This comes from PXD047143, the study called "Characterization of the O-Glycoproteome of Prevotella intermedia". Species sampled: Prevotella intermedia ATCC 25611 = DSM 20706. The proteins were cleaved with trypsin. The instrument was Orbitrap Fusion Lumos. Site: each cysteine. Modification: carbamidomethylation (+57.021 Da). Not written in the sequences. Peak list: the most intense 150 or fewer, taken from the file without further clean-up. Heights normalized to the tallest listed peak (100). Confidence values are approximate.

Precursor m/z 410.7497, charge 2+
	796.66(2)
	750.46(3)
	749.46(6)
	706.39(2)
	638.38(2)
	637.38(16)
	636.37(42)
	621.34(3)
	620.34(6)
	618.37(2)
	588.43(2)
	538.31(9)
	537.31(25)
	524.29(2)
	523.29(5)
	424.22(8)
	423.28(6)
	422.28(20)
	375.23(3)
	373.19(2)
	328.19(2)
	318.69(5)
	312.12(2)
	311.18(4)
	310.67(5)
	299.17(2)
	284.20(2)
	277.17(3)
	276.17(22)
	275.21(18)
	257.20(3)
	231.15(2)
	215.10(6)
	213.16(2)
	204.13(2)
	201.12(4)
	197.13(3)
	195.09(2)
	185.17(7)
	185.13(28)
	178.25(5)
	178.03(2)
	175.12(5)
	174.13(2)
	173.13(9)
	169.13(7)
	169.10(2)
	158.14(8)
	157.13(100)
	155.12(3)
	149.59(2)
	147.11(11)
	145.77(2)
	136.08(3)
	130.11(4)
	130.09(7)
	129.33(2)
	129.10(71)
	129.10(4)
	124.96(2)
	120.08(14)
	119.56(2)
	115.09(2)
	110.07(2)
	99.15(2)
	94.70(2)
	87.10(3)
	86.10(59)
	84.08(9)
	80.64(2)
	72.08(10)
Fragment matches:
m/z 72.08: V immonium
m/z 84.08: K-17 immonium
m/z 86.10: L/I immonium
m/z 87.10: L/I immonium+i
m/z 120.08: F immonium
m/z 129.10: y1-18
m/z 130.09: y1-17
m/z 130.11: y1-18+i
m/z 147.11: y1
m/z 157.13: a2
m/z 158.14: a2+i
m/z 185.13: b2
m/z 185.17: LV-28 internal
m/z 213.16: LV internal
m/z 215.10: VD internal
m/z 257.20: y2-18
m/z 275.21: y2
m/z 276.17: FK internal
m/z 277.17: FK internal+i
m/z 284.20: b3
m/z 318.69: y5^2
m/z 328.19: LVD internal
m/z 375.23: y6^2
m/z 422.28: y3
m/z 423.28: y3+i
m/z 537.31: y4
m/z 538.31: y4+i
m/z 618.37: y5-18
m/z 636.37: y5
m/z 637.38: y5+i
m/z 638.38: y5+2i
m/z 749.46: y6
Best candidate: ALVDFKK
Confidence in the match: 0.99
Modifications: none; Molecular formula: C39H65N9O10; Monoisotopic mass: 819.4854 Da; Error: -0.7 ppm; Cleavages seen: 6 of 6; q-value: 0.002; Precursor neutral mass: 819.485 Da; Cleavage: one end was not made by the enzyme; Order not fixed by the main ion series: none